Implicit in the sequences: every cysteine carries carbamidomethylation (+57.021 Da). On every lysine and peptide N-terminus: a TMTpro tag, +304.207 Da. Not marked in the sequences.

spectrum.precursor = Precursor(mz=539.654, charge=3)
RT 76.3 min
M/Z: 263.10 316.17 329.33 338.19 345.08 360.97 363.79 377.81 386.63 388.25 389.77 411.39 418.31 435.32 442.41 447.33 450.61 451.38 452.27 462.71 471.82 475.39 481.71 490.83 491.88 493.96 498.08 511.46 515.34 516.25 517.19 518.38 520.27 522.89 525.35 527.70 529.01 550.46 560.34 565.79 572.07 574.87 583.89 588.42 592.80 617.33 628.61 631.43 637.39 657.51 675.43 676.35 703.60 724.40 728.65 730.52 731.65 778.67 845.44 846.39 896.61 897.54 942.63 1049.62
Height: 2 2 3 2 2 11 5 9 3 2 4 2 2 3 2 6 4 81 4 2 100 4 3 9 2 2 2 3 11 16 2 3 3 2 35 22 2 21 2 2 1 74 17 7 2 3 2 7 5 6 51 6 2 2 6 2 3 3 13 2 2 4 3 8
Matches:
1) NVLFDSSVK	99%
Modifications: only the fixed ones | Elemental formula: C61[13C]14H123N13[15N]4O21 | Calculated mass: 1615.9431 Da | Intensity explained: 45% | Protein's organism: Homo sapiens
Explained peaks: {"389.77": "b4++", "447.33": "b5++", "451.38": "y1", "452.27": "y1 13C", "490.83": "b6++", "518.38": "b2", "525.35": "b7-H2O++", "550.46": "y2 or y7++", "574.87": "b8-H2O++", "583.89": "b8++", "631.43": "b3", "637.39": "y3", "778.67": "b4", "1049.62": "b7-H2O"}

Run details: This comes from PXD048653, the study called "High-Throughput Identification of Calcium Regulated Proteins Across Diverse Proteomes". Sample organism: Homo sapiens. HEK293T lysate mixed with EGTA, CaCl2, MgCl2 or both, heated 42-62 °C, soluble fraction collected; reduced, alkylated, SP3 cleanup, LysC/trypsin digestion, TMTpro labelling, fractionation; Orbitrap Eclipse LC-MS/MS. Experimental condition: strain: HEK293T; material: cell lysate, soluble fraction after heating; treatment: thermal gradient 42-62 °C (PISA); fraction: 2. Digestion of the proteins employed trypsin. Note that the data were acquired on Orbitrap Eclipse with CID fragmentation. Low-resolution MS/MS; allow 0.5 m/z on fragment masses.